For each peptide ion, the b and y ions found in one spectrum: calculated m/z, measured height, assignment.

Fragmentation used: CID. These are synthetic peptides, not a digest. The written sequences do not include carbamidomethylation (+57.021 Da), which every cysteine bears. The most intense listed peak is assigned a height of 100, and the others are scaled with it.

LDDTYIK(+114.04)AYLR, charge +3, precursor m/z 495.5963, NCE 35
175.1190	4	y1+
226.1368	2	y3++
229.1183	13	b2+
261.6554	2	y4++
288.2030	15	y2+
344.1452	4	b3+
382.7243	100	y5++
439.2664	41	y6++
445.1929	5	b4+
451.2664	47	y3+
482.2427	9	b7++
517.7613	3	b8++
520.7980	15	y7++
522.3035	78	y4+
571.3218	9	y8++
599.2930	3	b9++
608.2562	22	b5+
628.8353	58	y9++
655.8350	1	b10++
686.3488	38	y10++
721.3403	30	b6+
764.4413	12	y5+
877.5254	3	y6+
1034.5153	1	b8+

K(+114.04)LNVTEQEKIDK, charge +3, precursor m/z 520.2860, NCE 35
252.1630	2	y4++
262.1397	6	y2+
335.6978	2	b5++
356.2292	12	b2+
375.2238	5	y3+
380.7136	5	y6++
400.2191	1	b6++
445.2349	3	y7++
464.2484	2	b7++
470.2722	8	b3+
495.7588	44	y8++
503.3188	13	y4+
545.2930	14	y9++
569.3406	13	b4+
592.8171	2	b9++
602.3144	100	y10++
632.3614	10	y5+
649.3591	8	b10++
658.8564	27	y11++
670.3882	7	b5+
706.8726	21	b11++
760.4199	9	y6+
799.4308	6	b6+
889.4625	7	y7+
927.4894	2	b7+
990.5102	6	y8+
1056.5320	3	b8+

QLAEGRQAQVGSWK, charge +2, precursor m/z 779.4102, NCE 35
333.1921	40	y2+
420.2242	20	y3+
477.2456	100	y4+
558.7991	60	y10++
576.3140	60	y5+
658.8389	60	y12++
704.3726	20	y6+
706.3575	40	b13++
715.3810	40	y13++
854.4479	20	b8+
982.5065	60	b9+
1081.5748	80	b10+
1116.5908	60	y10+
1138.5963	20	b11+
1225.6284	40	b12+
1411.7076	20	b13+

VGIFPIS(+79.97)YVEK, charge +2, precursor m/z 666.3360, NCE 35
270.1812	17	b3+
276.1554	3	y2+
375.2238	3	y3+
409.6884	3	y6++
417.2496	22	b4+
458.2148	12	y7++
514.3024	3	b5+
531.7490	41	y8++
538.2871	4	y4+
588.2910	10	y9++
616.8018	72	y10++
627.3865	8	b6+
705.2855	7	y5+
818.3696	17	y6+
915.4223	100	y7+
957.4481	1	b8+
1056.5166	2	b9+
1062.4907	38	y8+
1185.5592	4	b10+
1232.5963	2	y10+

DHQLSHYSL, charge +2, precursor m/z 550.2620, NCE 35
219.1339	8	y2+
253.0931	30	b2+
360.1898	18	y6++
381.1517	12	b3+
382.1973	10	y3+
441.1987	49	b7++
484.7147	100	b8++
492.7485	31	y8++
494.2358	23	b4+
519.2562	11	y4+
581.2678	6	b5+
606.2882	11	y5+
718.3267	20	b6+
719.3723	19	y6+
847.4308	19	y7+
881.3900	14	b7+
968.4221	2	b8+

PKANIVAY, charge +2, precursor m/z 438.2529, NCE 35
182.0812	71	y1+
226.1550	4	b2+
253.1183	72	y2+
297.1921	1	b3+
312.1974	2	b6++
347.7159	9	b7++
352.1867	10	y3+
411.2350	3	b4+
465.2708	2	y4+
524.3191	23	b5+
623.3875	100	b6+
650.3508	4	y6+
694.4246	80	b7+
778.4457	3	y7+

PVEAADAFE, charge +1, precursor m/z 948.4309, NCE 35
326.1711	8	b3+
397.2082	9	b4+
468.2453	16	b5+
552.2300	2	y5+
583.2722	51	b6+
623.2672	10	y6+
654.3093	53	b7+
752.3098	11	y7+
801.3777	100	b8+
851.3781	1	y8+

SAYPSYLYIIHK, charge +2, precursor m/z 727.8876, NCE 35
284.1717	1	y2+
322.1397	5	b3+
397.2558	4	y3+
510.3398	6	y4+
567.3213	100	y9++
648.8530	65	y10++
669.2878	2	b6+
673.4032	10	y5+
684.3715	1	y11++
782.3719	2	b7+
786.4872	7	y6+
945.4352	1	b8+
949.5505	6	y7+
1036.5826	6	y8+
1058.5193	2	b9+
1133.6354	49	y9+
1171.6034	2	b10+
1296.6987	1	y10+
1308.6624	2	b11+

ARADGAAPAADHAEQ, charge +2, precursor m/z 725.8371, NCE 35
414.2096	17	b4+
484.2150	7	y4+
542.2681	6	b6+
552.7627	23	b12++
588.2812	39	b13++
599.2420	4	y5+
612.2680	1	y13++
613.3052	29	b7+
652.8026	100	b14++
670.2791	3	y6+
690.3185	2	y14++
710.3580	2	b8+
781.3951	6	b9+
838.3690	24	y8+
852.4323	9	b10+
909.4061	5	y9+
967.4592	24	b11+
1037.4647	14	y11+
1104.5181	5	b12+
1175.5552	2	b13+
1223.5287	1	y13+

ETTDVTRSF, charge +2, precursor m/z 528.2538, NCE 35
166.0863	4	y1+
231.0975	2	b2+
253.1183	12	y2+
409.2194	18	y3+
413.2087	5	y7++
445.7143	1	b8++
447.1722	1	b4+
510.2671	100	y4+
546.2406	4	b5+
609.3355	12	y5+
724.3624	6	y6+
803.3893	5	b7+
825.4101	8	y7+
890.4214	2	b8+

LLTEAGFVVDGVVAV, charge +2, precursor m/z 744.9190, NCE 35
288.1918	20	y3+
328.2231	10	b3+
387.2602	10	y4+
444.2816	10	y5+
457.2657	15	b4+
528.3028	30	b5+
559.3086	45	y6+
585.3243	25	b6+
658.3770	90	y7+
732.3926	90	b7+
757.4454	85	y8+
831.4611	55	b8+
904.5139	10	y9+
930.5295	60	b9+
961.5353	30	y10+
1032.5724	25	y11+
1045.5564	15	b10+
1102.5779	5	b11+
1161.6150	10	y12+
1201.6464	95	b12+
1300.7147	100	b13+
1371.7518	10	b14+

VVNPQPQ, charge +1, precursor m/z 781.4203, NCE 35
244.1292	33	y2+
313.1870	21	b3+
372.1878	4	y3+
410.2398	2	b4+
469.2405	85	y4+
538.2984	100	b5+
583.2834	32	y5+
635.3511	5	b6+

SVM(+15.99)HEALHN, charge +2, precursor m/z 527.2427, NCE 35
187.1077	3	b2+
270.1197	11	y2+
334.1431	3	b3+
360.6748	3	y6++
383.2037	2	y3+
434.1925	40	y7++
454.2408	11	y4+
461.2160	100	b8++
471.2020	29	b4+
483.7267	10	y8++
583.2834	8	y5+
600.2446	6	b5+
671.2817	6	b6+
720.3423	19	y6+
784.3658	19	b7+
867.3777	6	y7+
921.4247	8	b8+

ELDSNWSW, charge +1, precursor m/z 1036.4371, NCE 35
445.1929	3	b4+
478.2085	10	y3+
559.2358	14	b5+
592.2514	6	y4+
679.2834	10	y5+
745.3151	97	b6+
794.3104	8	y6+
832.3472	100	b7+